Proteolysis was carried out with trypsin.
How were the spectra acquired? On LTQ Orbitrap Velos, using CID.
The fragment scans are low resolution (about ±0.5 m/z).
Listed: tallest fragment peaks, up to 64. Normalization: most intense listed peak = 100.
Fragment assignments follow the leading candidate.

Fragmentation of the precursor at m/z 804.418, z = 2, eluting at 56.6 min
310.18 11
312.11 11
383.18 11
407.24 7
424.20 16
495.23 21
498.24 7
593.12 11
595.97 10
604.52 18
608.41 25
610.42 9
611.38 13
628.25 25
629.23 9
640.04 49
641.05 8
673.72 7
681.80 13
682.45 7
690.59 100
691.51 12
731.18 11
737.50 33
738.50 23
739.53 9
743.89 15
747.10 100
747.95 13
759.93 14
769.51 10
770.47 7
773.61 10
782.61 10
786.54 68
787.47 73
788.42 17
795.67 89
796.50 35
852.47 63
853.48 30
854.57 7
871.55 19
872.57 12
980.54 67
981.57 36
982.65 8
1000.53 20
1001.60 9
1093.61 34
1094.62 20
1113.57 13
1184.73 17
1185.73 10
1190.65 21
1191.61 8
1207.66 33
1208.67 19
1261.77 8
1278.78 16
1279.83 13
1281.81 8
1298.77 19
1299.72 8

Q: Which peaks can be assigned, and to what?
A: y2 (310.18) | y3 (424.20) | y4 (495.23) | y5 (608.41) | y6 (737.50) | y7 (852.47) | y8 (980.54) | y9 (1093.61) | y10 (1207.66) | y10++ (604.52) | y11 (1278.78) | y11++ (640.04) | y12++ (690.59) | y13++ (747.10) | b6 (628.25) | b8 (871.55) | b9 (1000.53) | b10 (1113.57) | b11 (1184.73) | b12 (1298.77) | y3-NH3 (407.24) | y10-NH3 (1190.65) | y11-NH3 (1261.77) | b3-H2O (312.11) | b4-H2O (383.18) | b5-NH3 (498.24) | b6-H2O (610.42) | b6-NH3 (611.38) | b12-NH3 (1281.81) | parent-H2O++ (795.67) | b6 isotope (629.23) | y7 isotope (853.48) | b8 isotope (872.57) | y8 isotope (981.57) | b9 isotope (1001.60) | y9 isotope (1094.62) | b11 isotope (1185.73) | y10-NH3 isotope (1191.61) | y10 isotope (1208.67) | y11 isotope (1279.83) | b12 isotope (1299.72)

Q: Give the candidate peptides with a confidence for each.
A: DLTANLKDELANYK (very strong)